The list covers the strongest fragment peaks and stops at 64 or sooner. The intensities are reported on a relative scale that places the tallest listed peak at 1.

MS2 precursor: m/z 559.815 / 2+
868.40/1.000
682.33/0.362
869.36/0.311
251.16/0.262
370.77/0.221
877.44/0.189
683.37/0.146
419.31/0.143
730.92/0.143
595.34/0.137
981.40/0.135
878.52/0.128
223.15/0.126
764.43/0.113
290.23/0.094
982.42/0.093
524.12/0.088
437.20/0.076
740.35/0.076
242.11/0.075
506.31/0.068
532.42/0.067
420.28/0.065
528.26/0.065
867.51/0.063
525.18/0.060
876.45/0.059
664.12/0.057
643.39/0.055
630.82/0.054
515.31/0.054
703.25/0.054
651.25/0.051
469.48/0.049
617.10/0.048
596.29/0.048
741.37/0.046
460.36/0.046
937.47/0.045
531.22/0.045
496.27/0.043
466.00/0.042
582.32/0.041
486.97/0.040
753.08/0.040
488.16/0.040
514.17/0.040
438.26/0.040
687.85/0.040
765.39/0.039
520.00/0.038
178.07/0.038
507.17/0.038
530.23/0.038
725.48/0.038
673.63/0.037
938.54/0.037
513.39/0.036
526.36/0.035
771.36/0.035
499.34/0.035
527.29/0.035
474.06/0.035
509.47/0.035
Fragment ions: 223.15 [a(2)]; 251.16 [b(2)]; 419.31 [b(3)-H2O]; 437.20 [b(3)]; 524.12 [b(4)]; 595.34 [y(5)]; 596.29 [y(5) iso1]; 682.33 [y(6)]; 683.37 [y(6) iso1]; 740.35 [a(6)]; 868.40 [y(7)]; 869.36 [y(7) iso1]; 981.40 [y(8)]; 982.42 [y(8) iso1]
Top candidate: HLWSPFGLR(+6.02)
Confidence in the match: 99%
Formula: C48[13C]6H77N15O11
Matched intensity: 51%
Bonds covered: 4 of 8
Species: Homo sapiens
Neutral mass: 1117.615 Da
Order taken from the database: P5-R9

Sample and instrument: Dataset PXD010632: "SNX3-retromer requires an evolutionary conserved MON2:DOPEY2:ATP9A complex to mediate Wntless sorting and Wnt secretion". Sample origin: Homo sapiens. Proteins were digested with trypsin. The spectra come from LTQ Orbitrap Velos, and fragmentation was by CID. Expect fragment mass errors of up to 0.5 m/z.